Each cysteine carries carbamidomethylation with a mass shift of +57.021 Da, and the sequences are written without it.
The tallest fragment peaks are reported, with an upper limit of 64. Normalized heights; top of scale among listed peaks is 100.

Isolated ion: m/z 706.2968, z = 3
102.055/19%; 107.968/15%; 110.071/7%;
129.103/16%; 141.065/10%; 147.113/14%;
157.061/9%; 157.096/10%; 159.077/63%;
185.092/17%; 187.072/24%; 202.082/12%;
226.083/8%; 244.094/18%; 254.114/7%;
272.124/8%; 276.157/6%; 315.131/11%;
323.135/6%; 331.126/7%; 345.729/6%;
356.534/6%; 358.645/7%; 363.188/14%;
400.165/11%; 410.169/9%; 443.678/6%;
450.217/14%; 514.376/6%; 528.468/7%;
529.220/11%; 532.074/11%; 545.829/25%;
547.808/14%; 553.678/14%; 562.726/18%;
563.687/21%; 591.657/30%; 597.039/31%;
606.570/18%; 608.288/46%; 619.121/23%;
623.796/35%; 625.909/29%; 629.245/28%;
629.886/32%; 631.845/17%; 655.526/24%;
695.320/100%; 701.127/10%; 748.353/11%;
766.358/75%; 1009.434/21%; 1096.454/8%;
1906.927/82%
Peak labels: 147.113 is y1 +K; 276.157 is y2 +E; 363.188 is y3 +S; 450.217 is y4 +S; 608.288 is y6 +GT; 695.320 is y7 +S; 766.358 is y8 +A; 1009.434 is y10 +NE; 1096.454 is y11 +S; 187.072 is b2 +DA; 129.103 is y1-H2O; 748.353 is y8-H2O; 159.077 is a2; 254.114 is internal PSS-H2O; 272.124 is internal PSS; 315.131 is internal NEA; 331.126 is internal SNE; 102.055 is Imm-E
Peptide call: DAPSSSSSNSTSNEASGTSSEK 90%
Modifications: none
Monoisotopic mass: 2115.8676 Da
Error: +0.5 ppm
Backbone bonds with an ion: 10 of 21
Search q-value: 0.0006
Protein match: Zinc finger and BTB domain-containing protein 11 (ZBTB11, O95625)
Observed mass: 2115.869 Da
Residues whose order the peaks leave open: D1-A2, P3-T11, N13-E14, G17-T18

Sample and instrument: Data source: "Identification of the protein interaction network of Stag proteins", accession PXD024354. The specimen is from Homo sapiens. Experimental condition: strain: HCT116 RAD21-mAID-mClover OsTIR1; material: chromatin-bound protein immunoprecipitate. Cleaved with trypsin. Instrument for these spectra: Q Exactive. Fragment m/z values are singly charged equivalents where a charge could be assigned, and as recorded otherwise.